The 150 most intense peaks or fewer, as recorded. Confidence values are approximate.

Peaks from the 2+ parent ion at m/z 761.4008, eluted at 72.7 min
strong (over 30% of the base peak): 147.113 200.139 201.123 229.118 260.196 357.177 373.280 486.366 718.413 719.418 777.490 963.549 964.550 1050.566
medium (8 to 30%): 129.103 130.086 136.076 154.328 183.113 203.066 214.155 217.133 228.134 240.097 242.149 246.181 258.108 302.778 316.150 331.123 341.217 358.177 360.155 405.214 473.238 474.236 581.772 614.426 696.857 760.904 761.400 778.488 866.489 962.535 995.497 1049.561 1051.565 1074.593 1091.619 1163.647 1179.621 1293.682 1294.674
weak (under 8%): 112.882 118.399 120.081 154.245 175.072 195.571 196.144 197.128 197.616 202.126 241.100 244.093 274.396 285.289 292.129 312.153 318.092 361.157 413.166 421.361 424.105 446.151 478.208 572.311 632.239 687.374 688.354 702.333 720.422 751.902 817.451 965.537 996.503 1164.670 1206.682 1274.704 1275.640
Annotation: 147.113: y1; 260.196: y2; 373.280: y3; 486.366: y4; 614.426: y5; 777.490: y6; 1091.619: y8; 1293.682: y10; 229.118: b2; 316.150: b3; 129.103: y1-18; 130.086: y1-17; 1074.593: y8-17; 413.166: b4-18; 201.123: a2; 761.400: precursor^2; 175.072: internal DS-28; 203.066: internal DS; 214.155: internal QL-28; 242.149: internal QL; 244.093: internal DQ; 292.129: internal YQ; 318.092: internal DSD; 331.123: internal SDQ; 405.214: internal YQL; 446.151: internal DSDQ; 478.208: internal QWY; 136.076: immonium Y; 202.126: a2+i; 778.488: y6+i; 1294.674: y10+i
Peptide: IDSDQWYQLLLK
Confidence: 99%
Next best: none found
PTMs: none | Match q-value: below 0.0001 | Order taken from the database: I1-D2, Q5-W6
Further peaks fit a co-eluting peptide: VEQISPFPFDLVK, 2+, precursor 759.91. Ions: 246.181: y2; 357.177: b3; 718.413: y6; 962.535: y8; 1049.561: y9

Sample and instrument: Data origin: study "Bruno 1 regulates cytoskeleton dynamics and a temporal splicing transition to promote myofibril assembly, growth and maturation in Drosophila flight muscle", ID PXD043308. Derived from Drosophila melanogaster. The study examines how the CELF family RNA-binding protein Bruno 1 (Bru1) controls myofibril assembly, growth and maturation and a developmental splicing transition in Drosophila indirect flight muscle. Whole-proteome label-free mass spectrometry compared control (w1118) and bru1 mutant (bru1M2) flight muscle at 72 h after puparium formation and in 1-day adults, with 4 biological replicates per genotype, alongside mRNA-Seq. Conditions of this sample: material: flight muscle. The digesting enzyme was trypsin. MS instrument: Q Exactive HF | fragmentation: HCD.